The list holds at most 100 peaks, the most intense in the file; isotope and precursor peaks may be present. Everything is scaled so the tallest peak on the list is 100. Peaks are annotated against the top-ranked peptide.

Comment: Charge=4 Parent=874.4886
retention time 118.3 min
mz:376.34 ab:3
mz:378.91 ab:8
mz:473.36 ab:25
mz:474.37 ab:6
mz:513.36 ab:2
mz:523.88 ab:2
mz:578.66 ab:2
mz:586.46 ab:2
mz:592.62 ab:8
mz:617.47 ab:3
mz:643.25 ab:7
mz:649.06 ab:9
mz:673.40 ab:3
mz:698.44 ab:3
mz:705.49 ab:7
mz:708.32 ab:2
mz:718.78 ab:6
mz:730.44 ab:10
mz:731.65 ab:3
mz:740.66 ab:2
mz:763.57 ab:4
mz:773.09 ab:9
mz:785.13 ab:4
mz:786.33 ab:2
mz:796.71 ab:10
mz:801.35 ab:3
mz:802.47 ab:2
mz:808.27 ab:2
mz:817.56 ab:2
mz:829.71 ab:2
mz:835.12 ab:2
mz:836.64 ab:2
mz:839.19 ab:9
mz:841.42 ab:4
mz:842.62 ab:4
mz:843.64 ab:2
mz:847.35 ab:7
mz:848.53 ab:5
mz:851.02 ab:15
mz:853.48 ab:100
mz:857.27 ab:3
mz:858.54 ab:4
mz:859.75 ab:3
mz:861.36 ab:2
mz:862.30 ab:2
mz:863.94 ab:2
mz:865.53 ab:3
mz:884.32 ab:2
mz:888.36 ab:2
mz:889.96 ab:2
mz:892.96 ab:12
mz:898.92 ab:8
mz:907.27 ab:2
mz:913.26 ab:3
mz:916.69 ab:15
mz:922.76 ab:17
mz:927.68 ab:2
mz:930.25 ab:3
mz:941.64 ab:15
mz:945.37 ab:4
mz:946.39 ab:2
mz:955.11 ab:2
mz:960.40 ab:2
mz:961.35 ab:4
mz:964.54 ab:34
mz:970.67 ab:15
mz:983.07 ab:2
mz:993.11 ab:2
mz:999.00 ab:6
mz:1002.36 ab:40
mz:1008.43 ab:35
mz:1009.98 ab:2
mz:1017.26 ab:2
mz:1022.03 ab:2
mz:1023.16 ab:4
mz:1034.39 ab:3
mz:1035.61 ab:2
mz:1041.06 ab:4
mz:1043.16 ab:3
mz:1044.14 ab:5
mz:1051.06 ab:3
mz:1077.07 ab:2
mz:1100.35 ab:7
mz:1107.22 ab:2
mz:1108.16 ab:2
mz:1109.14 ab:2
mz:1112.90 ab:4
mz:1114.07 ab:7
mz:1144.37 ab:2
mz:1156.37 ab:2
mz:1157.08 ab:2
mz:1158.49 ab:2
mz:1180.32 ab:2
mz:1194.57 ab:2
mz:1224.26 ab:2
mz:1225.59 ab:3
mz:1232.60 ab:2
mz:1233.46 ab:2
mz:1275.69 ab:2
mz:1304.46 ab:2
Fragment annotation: 376.34 -> y1 +K(+229.16) | 473.36 -> y2 +P | 586.46 -> y3 +L | 673.40 -> y4 +S | 730.44 -> y5 +G | 801.35 -> y6 +A | 592.62 -> b6^2 | 649.06 -> b7^2 +L | 773.09 -> b13^3 | 796.71 -> b14^3 +A | 1275.69 -> b15^2 +Y | 851.02 -> b15^3 | 922.76 -> b18^3 +GSA | 941.64 -> b19^3 +G | 1008.43 -> b21^3 +SL | 892.96 -> b17-H2O^3 | 916.69 -> b18-H2O^3 | 1002.36 -> b21-H2O^3 | 970.67 -> b20^3 or y22^3 | 474.37 -> y2 iso1 | 802.47 -> y6 iso1
Best candidate: (+229.16)-K(+229.16)GEIC(+57.02)HLLC(+57.02)K(+229.16)PEYAYGSAGSLPK(+229.16)
Conf.: 99%
PTMs: a TMT 6/10/11-plex tag on the N-terminus, a TMT 6/10/11-plex tag on K1, carbamidomethylation on C5, carbamidomethylation on C9, a TMT 6/10/11-plex tag on K10 and a TMT 6/10/11-plex tag on K23
Formula: C146[13C]16H260N34[15N]4O42S2
Calculated mass: 3493.9237 Da
Mass error: +0.5 ppm
Matched intensity: 41%
Bonds covered: 11 of 22
Protein match: Peptidyl-prolyl cis-trans isomerase FKBP5 (FKBP5, Q13451)
Organism: Homo sapiens
Precursor neutral mass: 3493.925 Da

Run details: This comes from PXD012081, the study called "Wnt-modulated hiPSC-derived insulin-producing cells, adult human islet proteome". In terms of species, the sample is from Homo sapiens. Recorded for this sample: run type: fraction series; material: hiPSC-derived pancreatic endocrine cells and adult pancreatic islets (mixed in TMT pool); extract: basic pH reversed-phase peptide fraction. Digestion protease: trypsin. Mass spectrometer: Orbitrap Fusion. Fragmentation method: CID. MS2 resolution: low (0.5 m/z tolerance).